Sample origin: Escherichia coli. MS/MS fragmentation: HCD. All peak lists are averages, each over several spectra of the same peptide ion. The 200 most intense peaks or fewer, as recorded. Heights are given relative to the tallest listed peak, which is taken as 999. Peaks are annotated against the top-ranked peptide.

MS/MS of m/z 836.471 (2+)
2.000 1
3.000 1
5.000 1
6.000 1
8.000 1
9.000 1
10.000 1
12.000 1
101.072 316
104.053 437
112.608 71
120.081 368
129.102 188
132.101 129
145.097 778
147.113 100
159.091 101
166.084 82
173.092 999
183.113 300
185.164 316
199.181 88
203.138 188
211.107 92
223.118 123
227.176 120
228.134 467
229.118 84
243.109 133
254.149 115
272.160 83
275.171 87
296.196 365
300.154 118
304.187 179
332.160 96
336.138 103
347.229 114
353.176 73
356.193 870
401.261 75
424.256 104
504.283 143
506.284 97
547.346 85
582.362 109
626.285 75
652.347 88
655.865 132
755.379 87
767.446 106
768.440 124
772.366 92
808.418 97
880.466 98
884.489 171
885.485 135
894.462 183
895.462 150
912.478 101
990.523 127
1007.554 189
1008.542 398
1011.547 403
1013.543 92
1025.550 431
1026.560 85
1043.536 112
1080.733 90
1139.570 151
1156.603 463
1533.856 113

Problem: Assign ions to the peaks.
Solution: 101.072 (immonium Q); 104.053 (immonium M); 132.101 (y1); 203.138 (y2); 211.107 (b2-NH3); 228.134 (b2); 254.149 (internal VTA-H2O); 272.160 (internal VTA); 304.187 (y3); 332.160 (internal SLM); 356.193 (b3); 582.362 (b5); 808.418 (b7-NH3); 884.489 (a8); 885.485 (a8 iso1); 894.462 (b8-H2O); 895.462 (b8-H2O iso1); 912.478 (b8); 1007.554 (b9-H2O); 1008.542 (b9-NH3); 1139.570 (b10-NH3); 1156.603 (b10)

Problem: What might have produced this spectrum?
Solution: INQLLNESLMLVTAL (99%)

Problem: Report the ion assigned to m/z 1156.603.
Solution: Assignment for m/z 1156.603: b10, i.e. the first 10 residues (INQLLNESLM), charge 1+.

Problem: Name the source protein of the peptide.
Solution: Fumarate hydratase class II (fumC, P05042), residues 398 to 412.

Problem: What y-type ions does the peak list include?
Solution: y1, y2 and y3.

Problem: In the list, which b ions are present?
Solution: b2, b3, b5, b8 and b10.